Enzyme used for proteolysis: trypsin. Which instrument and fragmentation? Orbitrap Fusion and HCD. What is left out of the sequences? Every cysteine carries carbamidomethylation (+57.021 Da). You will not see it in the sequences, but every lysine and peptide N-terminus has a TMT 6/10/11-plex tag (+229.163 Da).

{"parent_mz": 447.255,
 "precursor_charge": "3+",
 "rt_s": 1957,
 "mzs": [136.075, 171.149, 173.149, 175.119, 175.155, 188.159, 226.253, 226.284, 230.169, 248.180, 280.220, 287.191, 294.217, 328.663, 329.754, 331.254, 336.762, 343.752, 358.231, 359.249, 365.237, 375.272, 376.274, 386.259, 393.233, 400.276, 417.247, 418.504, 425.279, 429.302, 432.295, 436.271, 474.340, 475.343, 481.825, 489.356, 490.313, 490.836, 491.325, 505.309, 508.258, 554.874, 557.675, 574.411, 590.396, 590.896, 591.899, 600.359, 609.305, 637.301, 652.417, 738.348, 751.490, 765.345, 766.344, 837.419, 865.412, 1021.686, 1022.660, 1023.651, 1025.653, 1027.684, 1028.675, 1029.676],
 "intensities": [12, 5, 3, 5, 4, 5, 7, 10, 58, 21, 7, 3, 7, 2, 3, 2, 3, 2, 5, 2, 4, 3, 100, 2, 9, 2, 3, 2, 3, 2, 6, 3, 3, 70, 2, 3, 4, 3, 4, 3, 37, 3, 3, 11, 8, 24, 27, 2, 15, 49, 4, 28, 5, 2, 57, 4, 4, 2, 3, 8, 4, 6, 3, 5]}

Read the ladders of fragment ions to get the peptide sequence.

Precursor m/z = 447.255, charge = 3+, neutral mass = 1338.743 Da.

Series: y; read from: C-terminus; start: water plus a proton (19.018):
y1 376.274: +357.256 = K(+229.16)
y2 475.343: +99.069 = V
y3 574.411: +99.068 = V
Intact peptide (MH+) less the final y ion: 765.34 = residues left unassigned

b ions: N-terminus first, starting mass one proton (1.007):
b1 393.233: +392.226 = Y with the terminal +229.16
b2 508.258: +115.025 = D
b3 637.301: +129.043 = E
b4 766.344: +129.043 = E
b5 865.412: +99.068 = V
Whole peptide (MH+, less water) minus the last b ion: 456.33 = perhaps K(+229.16) + V (order unknown)

For the matched peptide, YDEEVVK, the calculated mass is 1338.744 Da.

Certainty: 0.95
Fragment annotation: 136.08 -> immonium Y; 230.17 -> tag ion; 359.25 -> y(1)-NH3; 365.24 -> a(1); 376.27 -> y(1); 393.23 -> b(1); 475.34 -> y(2); 508.26 -> b(2); 574.41 -> y(3); 609.31 -> a(3); 637.30 -> b(3); 738.35 -> a(4); 766.34 -> b(4); 837.42 -> a(5); 865.41 -> b(5)